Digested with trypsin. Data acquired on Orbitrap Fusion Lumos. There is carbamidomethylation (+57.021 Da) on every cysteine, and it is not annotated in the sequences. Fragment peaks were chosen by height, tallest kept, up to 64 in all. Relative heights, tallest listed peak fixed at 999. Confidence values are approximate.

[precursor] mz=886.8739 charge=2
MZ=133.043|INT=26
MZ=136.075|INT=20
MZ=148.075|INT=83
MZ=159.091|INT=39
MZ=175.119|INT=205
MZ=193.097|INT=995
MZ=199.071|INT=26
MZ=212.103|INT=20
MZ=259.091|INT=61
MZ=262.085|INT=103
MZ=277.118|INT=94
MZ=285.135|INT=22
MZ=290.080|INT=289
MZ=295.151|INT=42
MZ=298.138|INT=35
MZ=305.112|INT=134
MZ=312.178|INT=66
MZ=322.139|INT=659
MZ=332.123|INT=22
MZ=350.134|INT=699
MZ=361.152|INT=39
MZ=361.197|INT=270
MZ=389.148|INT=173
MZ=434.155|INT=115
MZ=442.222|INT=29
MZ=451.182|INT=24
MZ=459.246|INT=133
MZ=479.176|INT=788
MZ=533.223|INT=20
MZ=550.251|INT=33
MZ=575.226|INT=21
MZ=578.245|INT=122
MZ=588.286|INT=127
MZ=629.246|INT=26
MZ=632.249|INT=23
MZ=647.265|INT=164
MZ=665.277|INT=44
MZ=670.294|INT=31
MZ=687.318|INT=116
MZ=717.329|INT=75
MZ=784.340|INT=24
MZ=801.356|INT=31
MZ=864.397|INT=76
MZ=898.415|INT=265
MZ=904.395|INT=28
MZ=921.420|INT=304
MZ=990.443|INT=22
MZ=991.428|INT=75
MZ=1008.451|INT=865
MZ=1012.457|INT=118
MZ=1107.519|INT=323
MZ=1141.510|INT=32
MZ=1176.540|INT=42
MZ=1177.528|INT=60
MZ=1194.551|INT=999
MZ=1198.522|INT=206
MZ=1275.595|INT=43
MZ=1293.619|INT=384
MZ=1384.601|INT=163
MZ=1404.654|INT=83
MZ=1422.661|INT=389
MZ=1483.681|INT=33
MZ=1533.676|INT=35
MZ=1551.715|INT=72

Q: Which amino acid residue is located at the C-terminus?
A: Arginine, written R.

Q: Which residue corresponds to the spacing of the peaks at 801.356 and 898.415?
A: Spacing 97.059 -> proline (P), residue mass 97.053.

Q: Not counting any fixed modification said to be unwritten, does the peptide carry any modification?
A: Negative.

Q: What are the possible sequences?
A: CEVWGENPNPNDWR
Confidence: 99%

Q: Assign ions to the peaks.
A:
133.043  a1
159.091  immonium W
175.119  y1
262.085  a2
290.080  b2
361.152  a3
361.197  y2
389.148  b3
575.226  b4
632.249  b5
670.294  y5-NH3
687.318  y5
784.340  y6-NH3
801.356  y6
898.415  y7
1012.457  y8
1141.510  y9
1198.522  y10
1384.601  y11
1483.681  y12

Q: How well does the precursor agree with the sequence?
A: A theoretical m/z of 886.8759 puts the error at -2.3 ppm.

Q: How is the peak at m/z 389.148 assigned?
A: The m/z 389.148 peak is b3, meaning the first 3 residues (CEV), charge 1+.

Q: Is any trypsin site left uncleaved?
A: Zero.